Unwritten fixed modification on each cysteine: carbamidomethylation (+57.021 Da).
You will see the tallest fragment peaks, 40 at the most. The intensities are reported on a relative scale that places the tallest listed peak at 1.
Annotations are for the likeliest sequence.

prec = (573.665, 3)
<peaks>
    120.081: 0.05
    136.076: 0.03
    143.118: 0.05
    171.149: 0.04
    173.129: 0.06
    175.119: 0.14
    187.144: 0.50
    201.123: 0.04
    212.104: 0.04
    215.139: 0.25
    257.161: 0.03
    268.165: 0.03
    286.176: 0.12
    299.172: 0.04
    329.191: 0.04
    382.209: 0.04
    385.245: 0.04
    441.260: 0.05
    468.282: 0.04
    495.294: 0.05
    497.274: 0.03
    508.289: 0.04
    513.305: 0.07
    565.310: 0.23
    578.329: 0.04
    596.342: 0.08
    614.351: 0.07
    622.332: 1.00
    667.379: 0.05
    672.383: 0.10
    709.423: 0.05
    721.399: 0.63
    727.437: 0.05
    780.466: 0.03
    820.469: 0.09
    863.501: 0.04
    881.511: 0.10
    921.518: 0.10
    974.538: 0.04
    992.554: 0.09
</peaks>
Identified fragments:
175.119 y1
508.289 y4
565.310 y5
622.332 y6
721.399 y7
820.469 y8
921.518 y9
992.554 y10
215.139 b2
286.176 b3
385.245 b4
513.305 b5
614.351 b6
727.437 b7
257.161 y2-17
974.538 y10-18
268.165 b3-18
495.294 b5-18
596.342 b6-18
709.423 b7-18
780.466 b8-18
881.511 b9-18
187.144 a2
173.129 internal TV-28
201.123 internal TV
299.172 internal AVQ
120.081 imm F
Assignment: TLAVQTLATVVGGSFVR (near certain)
Modifications: none | Formula: C77H131N21O23 | Explained intensity: 87% | Bond coverage: 13 of 16 | Neutral mass: 1717.973 Da

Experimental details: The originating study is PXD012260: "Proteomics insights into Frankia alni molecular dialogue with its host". This sample is of Frankia alni ACN14a origin. Experimental condition: strain: ACN14a. Proteolysis was carried out with trypsin. The peptides were measured on Q Exactive.